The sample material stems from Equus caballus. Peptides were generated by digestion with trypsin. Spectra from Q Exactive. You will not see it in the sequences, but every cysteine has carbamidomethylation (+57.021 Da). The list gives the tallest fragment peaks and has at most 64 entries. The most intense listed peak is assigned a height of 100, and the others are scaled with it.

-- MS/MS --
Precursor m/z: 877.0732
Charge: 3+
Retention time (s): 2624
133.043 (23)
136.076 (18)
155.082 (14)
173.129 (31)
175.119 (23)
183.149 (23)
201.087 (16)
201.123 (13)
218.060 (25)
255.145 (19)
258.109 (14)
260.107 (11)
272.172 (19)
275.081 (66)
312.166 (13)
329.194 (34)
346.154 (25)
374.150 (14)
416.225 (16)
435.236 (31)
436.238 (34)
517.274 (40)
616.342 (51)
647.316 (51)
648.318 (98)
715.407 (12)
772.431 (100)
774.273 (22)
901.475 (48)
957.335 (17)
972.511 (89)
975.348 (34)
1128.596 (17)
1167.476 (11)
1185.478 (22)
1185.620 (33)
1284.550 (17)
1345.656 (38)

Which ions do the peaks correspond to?
133.043,imm C(cam)
155.082,GP internal
173.129,VT-CO internal
175.119,y1
201.087,AE internal
201.123,VT internal
218.060,CG internal
255.145,y2-NH3
258.109,AEG internal
260.107,VC internal
272.172,y2
275.081,CGG internal
312.166,y3-NH3
329.194,y3
346.154,CKG internal
374.150,VCGG internal
416.225,y4
517.274,y5
616.342,y6
715.407,y7
772.431,y8
774.273,b7
901.475,y9
957.335,b10-H2O
972.511,y10
975.348,b10
1128.596,y12
1167.476,b12-H2O
1185.478,b12
1185.620,y13
1284.550,b13
1345.656,y14

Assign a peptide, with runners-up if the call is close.
[-17.0265]-QDSCKGDSGGPLVCGGVAEGVVTSGPR, 99%

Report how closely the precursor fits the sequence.
By calculation the m/z is 877.0709, which means an error of +2.6 ppm.